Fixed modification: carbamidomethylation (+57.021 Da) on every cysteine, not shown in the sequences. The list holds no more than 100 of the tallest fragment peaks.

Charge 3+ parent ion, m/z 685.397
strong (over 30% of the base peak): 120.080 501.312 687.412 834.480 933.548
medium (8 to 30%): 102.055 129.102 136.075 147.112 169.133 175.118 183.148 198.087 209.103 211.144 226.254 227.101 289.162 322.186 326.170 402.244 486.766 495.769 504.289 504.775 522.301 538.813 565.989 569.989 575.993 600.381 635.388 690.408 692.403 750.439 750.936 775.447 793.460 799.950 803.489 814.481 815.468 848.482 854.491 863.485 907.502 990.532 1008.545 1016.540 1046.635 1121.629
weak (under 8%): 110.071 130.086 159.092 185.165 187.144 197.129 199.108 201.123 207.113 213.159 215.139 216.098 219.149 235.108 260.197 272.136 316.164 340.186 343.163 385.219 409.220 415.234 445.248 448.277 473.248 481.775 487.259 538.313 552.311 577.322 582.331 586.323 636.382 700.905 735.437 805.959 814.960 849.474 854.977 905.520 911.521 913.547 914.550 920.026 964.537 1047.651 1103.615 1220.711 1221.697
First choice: AHISILGTNTLVFSVVINR (99%)
Chemical formula: C93H156N26O26; Monoisotopic mass: 2053.1684 Da; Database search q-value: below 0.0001; Observed mass: 2053.169 Da
Identified fragments:
m/z 175.12: y1
m/z 289.16: y2
m/z 402.24: y3
m/z 501.31: y4
m/z 600.38: y5
m/z 687.41: y6
m/z 834.48: y7
m/z 933.55: y8
m/z 1046.64: y9
m/z 209.10: b2
m/z 322.19: b3
m/z 409.22: b4
m/z 522.30: b5
m/z 635.39: b6
m/z 692.40: b7
m/z 793.46: b8
m/z 907.50: b9
m/z 1008.55: b10
m/z 504.78: b10++
m/z 1121.63: b11
m/z 272.14: y2-NH3
m/z 385.22: y3-NH3
m/z 814.48: y15-H2O++
m/z 504.29: b5-H2O
m/z 775.45: b8-H2O
m/z 445.25: b9-H2O++
m/z 990.53: b10-H2O
m/z 495.77: b10-H2O++
m/z 1103.62: b11-H2O
m/z 552.31: b11-H2O++
m/z 185.17: int(LV-CO)
m/z 187.14: int(TL-CO)
m/z 197.13: int(TL-H2O)
m/z 198.09: int(TN-H2O)
m/z 201.12: int(IS)
m/z 207.11: int(FS-CO)
m/z 213.16: int(LV)
m/z 215.14: int(TL)
m/z 216.10: int(TN)
m/z 235.11: int(FS)
m/z 110.07: imm H
m/z 120.08: imm F

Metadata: Digested with trypsin. Note that the instrument was Orbitrap Exploris 480.